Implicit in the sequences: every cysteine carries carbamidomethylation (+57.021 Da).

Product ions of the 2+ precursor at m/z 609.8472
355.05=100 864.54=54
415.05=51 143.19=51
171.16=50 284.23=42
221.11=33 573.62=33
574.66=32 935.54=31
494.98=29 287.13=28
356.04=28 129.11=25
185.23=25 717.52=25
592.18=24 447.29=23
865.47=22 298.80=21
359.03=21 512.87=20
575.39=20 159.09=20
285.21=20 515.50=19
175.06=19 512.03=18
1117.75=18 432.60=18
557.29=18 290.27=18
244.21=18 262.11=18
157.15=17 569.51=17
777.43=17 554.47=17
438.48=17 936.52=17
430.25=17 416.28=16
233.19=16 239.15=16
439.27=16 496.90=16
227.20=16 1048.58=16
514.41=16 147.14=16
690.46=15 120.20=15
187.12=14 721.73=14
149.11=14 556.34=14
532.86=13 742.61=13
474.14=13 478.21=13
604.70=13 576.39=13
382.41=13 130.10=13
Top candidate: AVLAFAAALESR [confident]
Bond coverage: 7 of 11
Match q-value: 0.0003
Source protein: Radical SAM superfamily protein (At2g39670, F4IVY6)
Position in protein: 372-383
Protein's organism: Arabidopsis thaliana
Neutral mass: 1217.680 Da
Order not shown by the fragments: A1-V2, A8-E10
Assigned peaks: 120.20 is imm F, 143.19 is a2, 157.15 is y1-18, 171.16 is b2, 175.06 is y1, 244.21 is y2-18, 262.11 is y2, 284.23 is b3, 575.39 is y5, 717.52 is y7, 864.54 is y8, 865.47 is y8+i, 935.54 is y9, 936.52 is y9+i, 1048.58 is y10

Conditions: Species: Arabidopsis thaliana. Recorded for this sample: treatment: CLE45 peptide; material: seedlings; dose: 20 nM; time: 2 h treatment; extract: anti-GFP immunoprecipitate, MAKR5 gel band 60-100 kDa. Enzyme: trypsin. Source instrument: Orbitrap Fusion. The fragment scans are low resolution (about ±0.5 m/z).